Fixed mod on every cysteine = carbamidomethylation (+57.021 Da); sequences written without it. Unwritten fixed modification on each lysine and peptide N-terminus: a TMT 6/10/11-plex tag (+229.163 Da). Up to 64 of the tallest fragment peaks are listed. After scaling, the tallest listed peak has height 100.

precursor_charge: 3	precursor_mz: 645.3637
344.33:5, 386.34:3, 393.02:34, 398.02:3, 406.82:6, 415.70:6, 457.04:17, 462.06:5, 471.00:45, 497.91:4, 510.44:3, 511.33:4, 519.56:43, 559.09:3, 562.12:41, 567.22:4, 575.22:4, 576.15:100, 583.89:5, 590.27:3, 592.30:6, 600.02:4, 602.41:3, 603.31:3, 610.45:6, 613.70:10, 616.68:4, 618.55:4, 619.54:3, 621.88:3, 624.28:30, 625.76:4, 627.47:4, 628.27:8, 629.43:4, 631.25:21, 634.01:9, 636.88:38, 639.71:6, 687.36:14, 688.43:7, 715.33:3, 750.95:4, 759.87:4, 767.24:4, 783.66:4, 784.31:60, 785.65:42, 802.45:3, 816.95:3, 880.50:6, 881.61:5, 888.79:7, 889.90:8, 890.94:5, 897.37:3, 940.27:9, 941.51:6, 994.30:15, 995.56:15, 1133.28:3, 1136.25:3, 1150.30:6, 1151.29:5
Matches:
* RPNQSQPLPPSSLQR, confident, 99%
Modified residues: only the fixed ones; Precursor error: -0.2 ppm; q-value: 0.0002; Protein: Nicastrin (NCSTN, Q92542); Residues: 415-429
What each peak is: y7 2+ (393.02), b6 2+ (471.00), b7 2+ (519.56), y10 2+ (562.12), b8 2+ (576.15), b9 2+ (624.28), y6 (687.36), y6 isotope (688.43), b12 2+ (759.87), y7 (784.31), y8 (897.37), b6 (940.27), y9 (994.30), b8 (1150.30), b8 isotope (1151.29)

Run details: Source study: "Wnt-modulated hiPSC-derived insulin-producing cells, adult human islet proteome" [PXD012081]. Sample from Homo sapiens. The study tests whether modulating Wnt signalling (WNT3A, WNT4, WNT5A, WNT5B, WNT5A plus WNT5B, or the tankyrase inhibitor G007-LK) helps hiPSC-derived stage 7 insulin-producing cells mature toward adult human islets. Cells from three hiPSC lines at stages S6, S7 day 7, S7 day 14 and Wnt-modulated S7 cells, together with pooled adult human islets, were compared by TMT 11-plex global proteomics. Each LC-MS run is one basic-pH fraction of a multiplexed pool, so each run holds all conditions. Digestion of the proteins employed trypsin. MS/MS on Orbitrap Fusion, fragmentation by CID. Expect fragment mass errors of up to 0.5 m/z.